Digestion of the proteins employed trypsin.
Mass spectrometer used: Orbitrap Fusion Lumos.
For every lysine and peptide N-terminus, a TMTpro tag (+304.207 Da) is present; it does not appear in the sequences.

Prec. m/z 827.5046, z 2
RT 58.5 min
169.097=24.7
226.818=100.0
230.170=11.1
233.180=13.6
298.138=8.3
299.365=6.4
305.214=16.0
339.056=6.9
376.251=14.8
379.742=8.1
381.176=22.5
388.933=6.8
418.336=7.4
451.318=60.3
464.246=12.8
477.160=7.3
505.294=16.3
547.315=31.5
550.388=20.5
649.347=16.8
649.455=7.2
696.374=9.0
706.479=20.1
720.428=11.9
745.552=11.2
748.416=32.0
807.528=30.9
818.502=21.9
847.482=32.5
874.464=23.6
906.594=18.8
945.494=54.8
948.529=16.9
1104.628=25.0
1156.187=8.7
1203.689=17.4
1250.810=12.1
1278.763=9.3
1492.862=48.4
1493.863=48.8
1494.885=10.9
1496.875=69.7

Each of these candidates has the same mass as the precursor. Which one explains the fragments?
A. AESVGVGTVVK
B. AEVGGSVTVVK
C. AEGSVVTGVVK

C.

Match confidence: firm
Annotated peaks: 451.318 y1 | 550.388 y2 | 649.455 y3 | 706.479 y4 | 807.528 y5 | 906.594 y6 | 1278.763 y10 | 376.251 b1 | 505.294 b2 | 649.347 b4 | 748.416 b5 | 847.482 b6 | 948.529 b7 | 1104.628 b9 | 1203.689 b10 | 818.502 p-H2O 2+ | 305.214 cleaved tag